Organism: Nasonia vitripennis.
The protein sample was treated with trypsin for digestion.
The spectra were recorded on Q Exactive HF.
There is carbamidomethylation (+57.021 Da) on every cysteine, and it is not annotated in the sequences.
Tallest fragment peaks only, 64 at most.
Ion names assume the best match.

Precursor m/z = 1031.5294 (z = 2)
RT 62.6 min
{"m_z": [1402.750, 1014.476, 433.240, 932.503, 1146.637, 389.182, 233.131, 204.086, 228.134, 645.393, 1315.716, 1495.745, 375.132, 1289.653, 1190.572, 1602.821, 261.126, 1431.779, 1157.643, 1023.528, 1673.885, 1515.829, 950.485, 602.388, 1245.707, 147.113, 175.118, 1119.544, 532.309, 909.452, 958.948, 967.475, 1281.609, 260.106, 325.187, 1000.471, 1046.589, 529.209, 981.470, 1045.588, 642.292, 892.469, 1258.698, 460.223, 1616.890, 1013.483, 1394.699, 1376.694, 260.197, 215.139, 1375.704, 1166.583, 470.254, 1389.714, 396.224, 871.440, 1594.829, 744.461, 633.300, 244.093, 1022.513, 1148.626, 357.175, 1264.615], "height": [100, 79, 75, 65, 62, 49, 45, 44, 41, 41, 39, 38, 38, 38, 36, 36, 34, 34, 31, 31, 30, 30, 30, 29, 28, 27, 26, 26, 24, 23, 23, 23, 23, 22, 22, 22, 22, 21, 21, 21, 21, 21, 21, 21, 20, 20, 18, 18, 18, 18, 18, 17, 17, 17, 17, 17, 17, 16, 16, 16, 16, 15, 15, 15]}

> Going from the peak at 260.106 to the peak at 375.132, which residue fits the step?
Gap of 115.026 observed, consistent with residue mass 115.027 for aspartate (D).

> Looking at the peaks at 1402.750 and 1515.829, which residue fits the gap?
With a residue mass of 113.084, leucine or isoleucine (L/I) matches the gap of 113.079.

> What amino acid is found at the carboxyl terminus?
K, lysine.

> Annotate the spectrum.
y1 (147.113), internal-VGA (228.134), b2 (260.106), internal-EQV (357.175), b3 (375.132), y5 (433.240), b5-H2O (529.209), y6 (532.309), b6-H2O (642.292), y7 (645.393), y8 (744.461), precursor-H2O++ (1022.513), y12 (1157.643), y13 (1258.698), y14 (1315.716), y15 (1402.750), y16 (1515.829), y17 (1616.890)

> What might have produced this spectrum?
MQDATISGTGEQVVLVGAASK
Match probability: 99%
Apparently also in the isolation window: M[Oxidation]IQAGNGEVTITNDGATILK (2+), giving y2 (260.197), b2 (261.126), b3 (389.182), b4 (460.223), y6 (602.388), y9 (932.503), y10 (1045.588), y11 (1146.637), y12 (1245.707), y16 (1602.821)